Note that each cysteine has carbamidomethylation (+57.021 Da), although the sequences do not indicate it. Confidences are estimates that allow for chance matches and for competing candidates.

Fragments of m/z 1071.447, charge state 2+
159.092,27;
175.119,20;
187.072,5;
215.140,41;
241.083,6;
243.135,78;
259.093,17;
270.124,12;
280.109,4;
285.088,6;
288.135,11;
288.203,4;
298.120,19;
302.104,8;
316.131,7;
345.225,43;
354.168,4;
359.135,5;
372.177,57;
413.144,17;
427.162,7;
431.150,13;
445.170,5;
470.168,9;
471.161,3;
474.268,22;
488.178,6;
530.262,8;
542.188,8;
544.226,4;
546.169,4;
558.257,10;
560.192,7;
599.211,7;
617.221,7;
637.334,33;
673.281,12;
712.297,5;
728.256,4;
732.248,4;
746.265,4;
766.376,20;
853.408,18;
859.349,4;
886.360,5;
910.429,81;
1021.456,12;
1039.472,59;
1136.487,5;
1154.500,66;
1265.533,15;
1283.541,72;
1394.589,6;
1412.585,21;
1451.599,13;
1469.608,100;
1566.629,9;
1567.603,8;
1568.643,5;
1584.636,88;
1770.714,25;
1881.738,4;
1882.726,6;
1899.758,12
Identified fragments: 175.12: y1 +R; 288.20: y2 +I; 345.23: y3 +G; 474.27: y4 +E; 637.33: y5 +Y; 766.38: y6 +E; 853.41: y7 +S; 910.43: y8 +G; 1039.47: y9 +E; 1154.50: y10 +D; 1283.54: y11 +E; 1412.59: y12 +E; 1469.61: y13 +G; 1584.64: y14 +D; 1770.71: y15 +W; 1899.76: y16 +E; 243.14: b2 +IE; 372.18: b3 +E; 558.26: b4 +W; 673.28: b5 +D; 859.35: b7 +GE; 1021.46: y9-H2O; 1136.49: y10-H2O; 1265.53: y11-H2O; 1451.60: y13-H2O; 1566.63: y14-H2O; 1567.60: y14-NH3; 1881.74: y16-H2O; 1882.73: y16-NH3; 354.17: b3-H2O; 712.30: b6-H2O; 215.14: a2; 530.26: a4; 187.07: internal GE; 241.08: internal EE-H2O; 259.09: internal EE; 288.14: internal EW-CO; 298.12: internal EW-H2O; 316.13: internal EW; 359.14: internal WDG; 427.16: internal EEW-H2O; 445.17: internal EEW; 488.18: internal EWDG; 159.09: imm. W
ID: IEEWDGEEDEGSEYEGIR (very high)
PTMs: none; Elemental formula: C90H128N22O39; Theoretical neutral mass: 2140.8709 Da; Cleavages seen: 16 of 17; Organism: Gibberella zeae; Order taken from the database: I1-E2

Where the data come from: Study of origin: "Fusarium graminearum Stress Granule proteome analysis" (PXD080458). Biological source: Fusarium graminearum. The protease used was trypsin. The mass spectrometer used for acquisition was Q Exactive.